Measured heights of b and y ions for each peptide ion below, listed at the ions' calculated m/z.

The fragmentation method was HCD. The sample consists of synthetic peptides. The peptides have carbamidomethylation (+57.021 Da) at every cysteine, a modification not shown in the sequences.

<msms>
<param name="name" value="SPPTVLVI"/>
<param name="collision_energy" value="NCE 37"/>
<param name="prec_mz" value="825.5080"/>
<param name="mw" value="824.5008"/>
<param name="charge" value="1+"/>
<peak_mz>185.092 231.170 282.145 383.193 482.261 595.345 694.413 738.476</peak_mz>
<I>100 9 26 50 45 27 9 15</I>
<assignment>"b2" "y2" "b3" "b4" "b5" "b6" "b7" "y7"</assignment>
</msms>

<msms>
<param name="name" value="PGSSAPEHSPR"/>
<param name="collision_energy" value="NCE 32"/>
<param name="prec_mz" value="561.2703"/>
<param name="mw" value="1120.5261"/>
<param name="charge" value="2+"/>
<peak_mz>155.081 175.119 242.114 272.172 329.146 359.204 361.683 382.172 397.201 400.183 440.717 484.233 496.263 512.744 625.305 626.278 722.358 763.337 793.395 880.427 967.459 1024.481</peak_mz>
<I>16 5 18 8 5 12 12 19 3 13 3 10 14 17 6 2 100 4 17 14 16 28</I>
<assignment>"b2" "y1" "b3" "y2" "b4" "y3" "y6^2+" "b8^2+" "y7^2+" "b5" "y8^2+" "y9^2+" "y4" "y10^2+" "y5" "b7" "y6" "b8" "y7" "y8" "y9" "y10"</assignment>
</msms>

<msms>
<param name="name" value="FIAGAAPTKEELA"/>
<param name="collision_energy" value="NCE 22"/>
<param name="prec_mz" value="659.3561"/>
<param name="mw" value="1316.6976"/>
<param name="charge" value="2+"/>
<peak_mz>203.139 261.160 332.197 389.218 394.213 460.255 493.769 529.280 531.293 558.290 585.822 589.319 614.832 628.345 690.367 729.393 787.420 857.488 858.457 929.494 986.531 1057.552 1115.573 1170.636 1228.657</peak_mz>
<I>47 86 34 11 2 41 6 20 74 76 3 3 84 1 2 3 100 2 44 11 38 79 62 1 1</I>
<assignment>"y2" "b2" "b3" "b4" "y7^2+" "b5" "b10^2+" "y11^2+" "b6" "b11^2+" "y12^2+" "y5" "b12^2+" "b7" "y6" "b8" "y7" "b9" "y8" "y9" "b10" "y11" "b11" "y12" "b12"</assignment>
</msms>

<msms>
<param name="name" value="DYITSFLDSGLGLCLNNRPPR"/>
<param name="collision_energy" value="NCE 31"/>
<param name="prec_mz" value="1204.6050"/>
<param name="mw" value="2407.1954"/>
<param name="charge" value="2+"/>
<peak_mz>175.119 272.172 279.098 369.224 392.182 493.229 525.326 683.872 727.388 784.902 840.414 914.978 958.494 1009.018 1139.610 1147.092 1453.769 1568.796</peak_mz>
<I>2 1 5 11 3 2 2 3 100 4 2 3 2 2 1 31 1 1</I>
<assignment>"y1" "y2" "b2" "y3" "b3" "b4" "y4" "y12^2+" "y13^2+" "y14^2+" "b7" "y16^2+" "y17^2+" "y18^2+" "y9" "y20^2+" "y13" "y14"</assignment>
</msms>

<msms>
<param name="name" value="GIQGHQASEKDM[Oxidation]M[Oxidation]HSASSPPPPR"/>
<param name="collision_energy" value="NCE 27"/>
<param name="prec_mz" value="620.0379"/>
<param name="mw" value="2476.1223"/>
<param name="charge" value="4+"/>
<peak_mz>171.113 233.642 282.169 299.171 369.224 466.277 528.229 557.240 563.330 576.276 580.919 609.930 638.940 650.362 707.986 721.314 726.993 737.394 769.680 791.840 808.431 870.875 895.463 908.422 914.391 957.907</peak_mz>
<I>19 14 100 5 19 77 7 28 88 4 23 31 38 20 18 7 65 31 57 8 20 8 7 8 8 37</I>
<assignment>"b2" "y4^2+" "y5^2+" "b3" "y3" "y4" "b14^3+" "b15^3+" "y5" "b11^2+" "b16^3+" "b17^3+" "b18^3+" "y6" "y19^3+" "y13^2+" "y20^3+" "y7" "y21^3+" "b14^2+" "y8" "b16^2+" "y9" "b9" "b17^2+" "b18^2+"</assignment>
</msms>

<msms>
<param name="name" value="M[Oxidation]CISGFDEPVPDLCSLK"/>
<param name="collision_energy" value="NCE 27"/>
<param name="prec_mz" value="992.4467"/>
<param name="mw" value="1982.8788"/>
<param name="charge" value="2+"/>
<peak_mz>147.113 260.197 308.073 347.229 421.157 507.260 508.189 565.211 620.344 712.279 735.371 827.306 832.423 838.914 931.492 956.349 1028.544 1152.470 1157.587 1272.614 1419.682 1476.704 1563.736 1637.664 1676.820</peak_mz>
<I>4 2 56 6 58 12 16 4 16 8 2 10 100 1 3 12 70 14 16 30 11 25 47 1 10</I>
<assignment>"y1" "y2" "b2" "y3" "b3" "y4" "b4" "b5" "y5" "b6" "y6" "b7" "y7" "y15^2+" "y8" "b8" "y9" "b10" "y10" "y11" "y12" "y13" "y14" "b14" "y15"</assignment>
</msms>

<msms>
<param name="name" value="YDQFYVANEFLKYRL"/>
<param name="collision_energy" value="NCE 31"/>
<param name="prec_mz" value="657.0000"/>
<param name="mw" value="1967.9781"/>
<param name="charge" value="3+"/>
<peak_mz>279.098 288.203 346.726 407.156 420.261 451.266 484.782 541.803 554.225 577.322 579.361 626.856 692.445 708.388 717.288 781.922 839.514 845.951 903.465 968.556 1082.599 1153.636 1252.705 1415.768</peak_mz>
<I>50 13 1 49 6 27 4 21 15 89 28 83 21 100 2 60 24 15 22 13 23 45 16 7</I>
<assignment>"b2" "y2" "y5^2+" "b3" "y6^2+" "y3" "y7^2+" "y8^2+" "b4" "y9^2+" "y4" "y10^2+" "y5" "y11^2+" "b5" "y12^2+" "y6" "y13^2+" "y14^2+" "y7" "y8" "y9" "y10" "y11"</assignment>
</msms>

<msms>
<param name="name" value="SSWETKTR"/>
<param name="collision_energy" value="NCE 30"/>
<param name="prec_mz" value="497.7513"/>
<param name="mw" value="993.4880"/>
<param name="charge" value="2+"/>
<peak_mz>175.071 175.119 276.167 361.151 404.262 410.719 454.235 490.193 505.309 634.352 820.431 907.463</peak_mz>
<I>19 24 15 6 18 88 51 4 79 100 52 4</I>
<assignment>"b2" "y1" "y2" "b3" "y3" "y6^2+" "y7^2+" "b4" "y4" "y5" "y6" "y7"</assignment>
</msms>

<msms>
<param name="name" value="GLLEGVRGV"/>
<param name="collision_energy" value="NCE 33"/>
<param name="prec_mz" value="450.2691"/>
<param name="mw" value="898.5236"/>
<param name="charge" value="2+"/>
<peak_mz>171.113 175.108 284.197 331.209 365.216 430.277 487.299 616.341 729.425</peak_mz>
<I>26 1 8 7 2 6 100 91 46</I>
<assignment>"b2" "y2" "b3" "y3" "y7^2+" "y4" "y5" "y6" "y7"</assignment>
</msms>

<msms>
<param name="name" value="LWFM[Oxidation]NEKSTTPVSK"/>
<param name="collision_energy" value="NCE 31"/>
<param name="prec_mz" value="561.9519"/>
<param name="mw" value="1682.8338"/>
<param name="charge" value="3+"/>
<peak_mz>147.113 234.145 300.171 430.266 531.314 545.791 619.308 632.361 692.842 719.393 785.882 837.360 847.488 976.531 1090.574</peak_mz>
<I>8 17 17 17 2 2 14 3 100 12 42 1 5 1 6</I>
<assignment>"y1" "y2" "b2" "y4" "y5" "y10^2+" "y11^2+" "y6" "y12^2+" "y7" "y13^2+" "b6" "y8" "y9" "y10"</assignment>
</msms>

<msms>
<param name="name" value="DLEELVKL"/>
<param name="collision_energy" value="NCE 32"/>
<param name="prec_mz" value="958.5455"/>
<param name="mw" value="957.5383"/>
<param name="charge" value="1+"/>
<peak_mz>229.118 260.197 358.161 359.265 472.349 487.203 600.288 601.392 699.356 730.435 843.519</peak_mz>
<I>22 34 38 13 7 100 47 6 10 2 3</I>
<assignment>"b2" "y2" "b3" "y3" "y4" "b4" "b5" "y5" "b6" "y6" "y7"</assignment>
</msms>